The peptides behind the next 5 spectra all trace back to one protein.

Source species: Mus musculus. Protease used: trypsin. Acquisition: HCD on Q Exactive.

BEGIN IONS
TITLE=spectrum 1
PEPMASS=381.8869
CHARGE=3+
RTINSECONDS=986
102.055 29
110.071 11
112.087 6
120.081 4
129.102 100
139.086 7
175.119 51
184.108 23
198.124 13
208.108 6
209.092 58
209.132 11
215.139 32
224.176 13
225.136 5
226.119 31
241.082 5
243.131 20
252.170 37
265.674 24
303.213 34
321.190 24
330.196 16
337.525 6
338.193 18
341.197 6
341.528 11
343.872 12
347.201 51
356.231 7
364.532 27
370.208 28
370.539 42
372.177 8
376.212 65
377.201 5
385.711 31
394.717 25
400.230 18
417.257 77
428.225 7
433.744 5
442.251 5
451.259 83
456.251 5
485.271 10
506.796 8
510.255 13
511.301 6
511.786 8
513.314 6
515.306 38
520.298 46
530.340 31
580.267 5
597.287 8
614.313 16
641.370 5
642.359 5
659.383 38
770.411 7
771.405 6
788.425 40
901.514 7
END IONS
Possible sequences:
1. NKLEELNKR	0.99
Fragment matches:
Imm-E: 102.055
Imm-R-NH3: 112.087
y1: 175.119
y3++: 209.132
b2-H2O: 225.136
b2-NH3: 226.119
y4++: 265.674
y2: 303.213
y5-H2O++: 321.190
y5++: 330.196
y8+++: 343.872
b3: 356.231
int(LEE): 372.177
p-NH3+++: 376.212
y6-H2O++: 385.711
y6++: 394.717
y3-NH3: 400.230
y3: 417.257
y7-H2O++: 442.251
y7++: 451.259
b4: 485.271
y8-NH3++: 506.796
y4-NH3: 513.314
y8++: 515.306
y4: 530.340
b5-NH3: 597.287
b5: 614.313
y5-H2O: 641.370
y5-NH3: 642.359
y5: 659.383
y6-H2O: 770.411
y6-NH3: 771.405
y6: 788.425
y7: 901.514

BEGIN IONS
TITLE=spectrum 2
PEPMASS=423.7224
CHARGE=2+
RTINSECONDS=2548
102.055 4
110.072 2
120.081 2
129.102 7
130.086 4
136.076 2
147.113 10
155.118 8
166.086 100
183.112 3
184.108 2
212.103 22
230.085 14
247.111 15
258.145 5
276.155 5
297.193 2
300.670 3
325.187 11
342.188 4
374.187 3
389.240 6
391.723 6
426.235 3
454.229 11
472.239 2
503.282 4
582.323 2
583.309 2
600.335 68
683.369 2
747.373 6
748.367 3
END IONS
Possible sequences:
1. VM[Oxidation]PNIEK	0.99
Fragment matches:
Imm-E: 102.055
y1-H2O: 129.102
y1-NH3: 130.086
y1: 147.113
b2-CH4SO: 183.112
b2: 247.111
y2-H2O: 258.145
y2: 276.155
y5++: 300.670
int(PNI): 325.187
y6-CH4SO++: 342.188
y6++: 374.187
y3: 389.240
p-CH4SO++: 391.723
int(PNIE): 454.229
y4: 503.282
y5-H2O: 582.323
y5-NH3: 583.309
y5: 600.335
y6-CH4SO: 683.369
y6: 747.373

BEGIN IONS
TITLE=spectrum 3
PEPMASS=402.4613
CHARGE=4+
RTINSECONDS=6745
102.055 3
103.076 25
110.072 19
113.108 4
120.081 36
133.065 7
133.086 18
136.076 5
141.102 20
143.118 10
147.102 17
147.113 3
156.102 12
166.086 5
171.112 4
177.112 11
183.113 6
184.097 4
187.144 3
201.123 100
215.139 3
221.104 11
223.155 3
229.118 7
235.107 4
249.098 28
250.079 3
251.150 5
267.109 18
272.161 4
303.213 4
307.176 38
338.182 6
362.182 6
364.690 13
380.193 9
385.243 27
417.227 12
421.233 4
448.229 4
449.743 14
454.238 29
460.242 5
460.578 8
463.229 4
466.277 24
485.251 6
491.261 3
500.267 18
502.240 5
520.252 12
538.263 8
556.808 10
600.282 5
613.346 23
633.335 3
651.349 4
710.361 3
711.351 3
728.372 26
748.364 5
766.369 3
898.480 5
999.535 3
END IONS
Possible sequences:
1. DIEHLTGLDFYRK	0.99
Fragment matches:
Imm-E: 102.055
Imm-H: 110.072
Imm-F: 120.081
Imm-Y: 136.076
int(GL-CO): 143.118
y1: 147.113
int(GL): 171.112
int(LT-CO): 187.144
a2: 201.123
int(LT): 215.139
int(HL-CO): 223.155
b2: 229.118
int(EH-H2O): 249.098
int(HL): 251.150
int(EH): 267.109
int(LTG): 272.161
y2: 303.213
y4++: 307.176
int(IEH-H2O): 362.182
y5++: 364.690
int(IEH): 380.193
int(LTGL): 385.243
y10+++: 417.227
y6++: 421.233
y7++: 449.743
y11+++: 460.242
y11+++ M+1: 460.578
y3: 466.277
y8-H2O++: 491.261
y8++: 500.267
y9++: 556.808
y4: 613.346
y5-H2O: 710.361
y5-NH3: 711.351
y5: 728.372
b7-H2O: 748.364
b7: 766.369
y7: 898.480
y8: 999.535

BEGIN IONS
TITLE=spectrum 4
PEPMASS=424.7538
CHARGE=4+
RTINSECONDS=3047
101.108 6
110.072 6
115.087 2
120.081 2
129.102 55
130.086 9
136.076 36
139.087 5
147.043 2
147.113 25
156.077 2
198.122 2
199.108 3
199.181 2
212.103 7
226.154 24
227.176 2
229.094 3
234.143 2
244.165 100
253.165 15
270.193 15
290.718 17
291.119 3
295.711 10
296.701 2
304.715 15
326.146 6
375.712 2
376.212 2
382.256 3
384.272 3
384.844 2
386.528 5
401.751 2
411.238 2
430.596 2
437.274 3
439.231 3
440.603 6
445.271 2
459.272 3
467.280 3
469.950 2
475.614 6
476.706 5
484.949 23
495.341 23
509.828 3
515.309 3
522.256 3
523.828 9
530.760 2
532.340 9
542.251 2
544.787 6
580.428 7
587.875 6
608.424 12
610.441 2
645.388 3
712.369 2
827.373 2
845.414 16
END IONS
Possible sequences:
1. IRPKIPNNLKYDPK	0.99
Fragment matches:
Imm-K: 101.108
y1-H2O: 129.102
y1-NH3: 130.086
Imm-Y: 136.076
y1: 147.113
int(PN): 212.103
y2-H2O: 226.154
int(NN): 229.094
y2: 244.165
b2-NH3: 253.165
b2: 270.193
b5-H2O++: 295.711
b5++: 304.715
int(PNN): 326.146
int(RPK): 382.256
b7-NH3++: 401.751
int(IPNN): 439.231
b8++: 467.280
b12+++: 484.949
b4: 495.341
b9-NH3++: 515.309
y4: 522.256
b9++: 523.828
y9++: 544.787
a5: 580.428
b10++: 587.875
b5: 608.424

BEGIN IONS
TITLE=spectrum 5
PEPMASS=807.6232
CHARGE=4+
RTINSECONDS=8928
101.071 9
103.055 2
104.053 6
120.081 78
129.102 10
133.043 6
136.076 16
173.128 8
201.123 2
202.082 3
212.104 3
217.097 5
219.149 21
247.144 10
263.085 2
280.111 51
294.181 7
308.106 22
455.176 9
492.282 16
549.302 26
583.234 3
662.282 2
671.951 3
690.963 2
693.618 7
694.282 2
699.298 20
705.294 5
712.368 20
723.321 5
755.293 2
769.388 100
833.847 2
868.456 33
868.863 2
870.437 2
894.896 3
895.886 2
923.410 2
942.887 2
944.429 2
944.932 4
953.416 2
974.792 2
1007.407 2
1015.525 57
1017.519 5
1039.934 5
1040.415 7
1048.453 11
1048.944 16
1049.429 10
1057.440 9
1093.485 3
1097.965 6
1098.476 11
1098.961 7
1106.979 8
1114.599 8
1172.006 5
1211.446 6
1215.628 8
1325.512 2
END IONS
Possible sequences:
1. C[Carbamidomethyl]FFQGDHGFDNKVNSMQTVFVGYGPTFK	0.99
Fragment matches:
Imm-Q: 101.071
Imm-M: 104.053
Imm-F: 120.081
y1-H2O: 129.102
a1: 133.043
Imm-Y: 136.076
int(TV-CO): 173.128
int(TV): 201.123
int(NS): 202.082
int(VF-CO): 219.149
int(VF): 247.144
a2: 280.111
y2: 294.181
b2: 308.106
b3: 455.176
y4: 492.282
y5: 549.302
b4: 583.234
b18+++: 705.294
y6: 712.368
b6: 755.293
y7: 769.388
b14++: 833.847
y8: 868.456
b15-NH3++: 868.863
b16++: 942.887
y9: 1015.525
b18-H2O++: 1048.453
b18-NH3++: 1048.944
b18++: 1057.440
b19-H2O++: 1097.965
b19-NH3++: 1098.476
b19++: 1106.979
y10: 1114.599
b20-NH3++: 1172.006
b10: 1211.446
y11: 1215.628
b11: 1325.512

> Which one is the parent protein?
Autotaxin (Enpp2, Q9R1E6).

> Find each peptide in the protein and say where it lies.
VMPNIEK (184-190), IRPKIPNNLKYDPK (392-405), CFFQGDHGFDNKVNSMQTVFVGYGPTFK (468-495), NKLEELNKR (576-584), DIEHLTGLDFYRK (828-840).

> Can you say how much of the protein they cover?
Residues covered: 71; residues in the protein: 862; coverage: 8%.